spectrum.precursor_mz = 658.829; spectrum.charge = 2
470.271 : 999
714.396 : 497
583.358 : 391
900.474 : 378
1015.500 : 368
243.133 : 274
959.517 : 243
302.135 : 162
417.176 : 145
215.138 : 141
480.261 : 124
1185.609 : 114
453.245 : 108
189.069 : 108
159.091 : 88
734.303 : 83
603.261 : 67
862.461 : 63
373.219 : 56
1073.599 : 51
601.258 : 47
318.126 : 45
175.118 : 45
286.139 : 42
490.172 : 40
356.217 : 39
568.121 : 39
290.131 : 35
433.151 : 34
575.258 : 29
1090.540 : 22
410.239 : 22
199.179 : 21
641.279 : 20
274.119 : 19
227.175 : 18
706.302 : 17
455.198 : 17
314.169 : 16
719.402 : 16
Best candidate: MGLDWMLPPTR (high)
PTMs: none
Bonds covered: 9 of 10
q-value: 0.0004
Observed mass: 1315.643 Da
Order not fixed by the main ion series: P9-T10
Annotation: Imm-W at 159.09; y1 at 175.12; b2 at 189.07; GLD internal at 286.14; WM-CO internal at 290.13; WM internal at 318.13; y3 at 373.22; b4 at 417.18; DWM internal at 433.15; y4-NH3 at 453.25; y4 at 470.27; y5 at 583.36; b5 at 603.26; a6 at 706.30; y6 at 714.40; b6 at 734.30; y7 at 900.47; y8 at 1015.50; y10 at 1185.61

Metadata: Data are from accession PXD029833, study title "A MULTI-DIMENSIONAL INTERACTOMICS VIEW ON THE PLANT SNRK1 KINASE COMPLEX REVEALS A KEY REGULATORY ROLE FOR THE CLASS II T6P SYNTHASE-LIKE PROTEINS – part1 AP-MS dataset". The specimen is from Arabidopsis thaliana. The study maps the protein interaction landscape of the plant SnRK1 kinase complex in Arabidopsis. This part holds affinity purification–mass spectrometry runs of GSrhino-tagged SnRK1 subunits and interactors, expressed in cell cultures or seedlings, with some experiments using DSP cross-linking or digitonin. Proteolysis was carried out with trypsin.